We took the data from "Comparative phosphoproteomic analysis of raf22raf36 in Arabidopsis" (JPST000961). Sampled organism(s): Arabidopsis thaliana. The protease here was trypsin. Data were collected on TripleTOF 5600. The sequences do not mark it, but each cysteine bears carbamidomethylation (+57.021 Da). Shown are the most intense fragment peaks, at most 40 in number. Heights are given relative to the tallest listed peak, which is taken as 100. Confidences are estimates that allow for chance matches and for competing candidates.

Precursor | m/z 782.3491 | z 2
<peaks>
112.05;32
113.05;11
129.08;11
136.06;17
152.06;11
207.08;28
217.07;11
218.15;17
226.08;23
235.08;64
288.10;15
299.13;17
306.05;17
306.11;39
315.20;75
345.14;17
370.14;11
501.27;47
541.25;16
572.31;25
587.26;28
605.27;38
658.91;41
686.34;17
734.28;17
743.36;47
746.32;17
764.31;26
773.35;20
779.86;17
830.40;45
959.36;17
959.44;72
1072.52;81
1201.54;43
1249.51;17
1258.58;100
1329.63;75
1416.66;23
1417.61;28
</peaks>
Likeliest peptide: M[Oxidation]SAGELESGNAGEPAK
Confidence: 0.99
Theoretical neutral mass: 1562.6883 Da
Error: -2.9 ppm
Explained intensity: 73%
Peptide ends: one end was not made by the enzyme
Order not fixed by the main ion series: G4-E5, G12-E13
Fragment ions: {"y13": 1258.58, "y11": 1072.52, "y3": 315.20, "y14": 1329.63, "y10": 959.44, "b2": 235.08, "y5": 501.27, "y8": 743.36, "y9": 830.40, "b3": 306.11, "b6": 605.27, "a2": 207.08, "b6-H2O": 587.26, "b15": 1417.61, "y6": 572.31, "y15": 1416.66, "prec-H2O^2": 773.35, "b13": 1249.51, "y2": 218.15, "int. SAGE": 345.14, "y7": 686.34, "b3-H2O": 288.10, "b2-H2O": 217.07}